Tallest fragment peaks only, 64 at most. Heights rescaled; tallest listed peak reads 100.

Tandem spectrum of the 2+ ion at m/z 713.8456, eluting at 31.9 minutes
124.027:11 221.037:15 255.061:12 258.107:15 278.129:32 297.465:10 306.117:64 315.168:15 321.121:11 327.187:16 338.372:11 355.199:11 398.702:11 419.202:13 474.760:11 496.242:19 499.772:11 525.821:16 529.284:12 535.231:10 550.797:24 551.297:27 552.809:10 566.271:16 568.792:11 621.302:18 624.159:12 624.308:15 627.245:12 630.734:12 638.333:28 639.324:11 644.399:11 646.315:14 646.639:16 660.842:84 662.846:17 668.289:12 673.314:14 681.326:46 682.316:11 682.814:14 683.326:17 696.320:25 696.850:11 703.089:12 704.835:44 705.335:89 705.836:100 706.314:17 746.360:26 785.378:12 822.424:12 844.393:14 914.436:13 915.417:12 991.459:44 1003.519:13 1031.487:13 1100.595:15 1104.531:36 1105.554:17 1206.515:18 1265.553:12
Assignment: (cam)-QHLFYGQYEGK (prob. 50%); else QH(cam)LFYGQYEGK (prob. 20%); else none of these (prob. 30%)
Observed mass: 1425.677 Da
Fragment matches (top candidate):
124.027 11 ?
221.037 15 ?
255.061 12 ?
258.107 15 ?
278.129 32 ?
297.465 10 ?
306.117 64 b2-NH3
315.168 15 y3-H2O
321.121 11 ?
327.187 16 ?
338.372 11 ?
355.199 11 ?
398.702 11 ?
419.202 13 b3-NH3
474.760 11 ?
496.242 19 y4
499.772 11 ?
525.821 16 ?
529.284 12 ?
535.231 10 ?
550.797 24 ?
551.297 27 ?
552.809 10 ?
566.271 16 b4-NH3
568.792 11 ?
621.302 18 y10²⁺
624.159 12 ?
624.308 15 y5
627.245 12 ?
630.734 12 ?
638.333 28 ?
639.324 11 ?
644.399 11 ?
646.315 14 ?
646.639 16 ?
660.842 84 ?
662.846 17 ?
668.289 12 ?
673.314 14 ?
681.326 46 y6
682.316 11 ?
682.814 14 ?
683.326 17 ?
696.320 25 ?
696.850 11 ?
703.089 12 ?
704.835 44 precursor-H2O²⁺
705.335 89 precursor-NH3²⁺
705.836 100 precursor-NH3²⁺ 13C
706.314 17 ?
746.360 26 b5
785.378 12 b6-H2O
822.424 12 ?
844.393 14 y7
914.436 13 b7-NH3
915.417 12 ?
991.459 44 y8
1003.519 13 ?
1031.487 13 ?
1100.595 15 ?
1104.531 36 y9
1105.554 17 ?
1206.515 18 b9-NH3
1265.553 12 ?

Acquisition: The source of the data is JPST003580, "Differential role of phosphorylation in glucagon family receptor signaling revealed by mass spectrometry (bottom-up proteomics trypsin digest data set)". Source species: Homo sapiens. The sample: strain: FreeStyle 293-F; material: cells; treatment: vehicle (DMSO); time: 10 min. Protein cleavage by trypsin.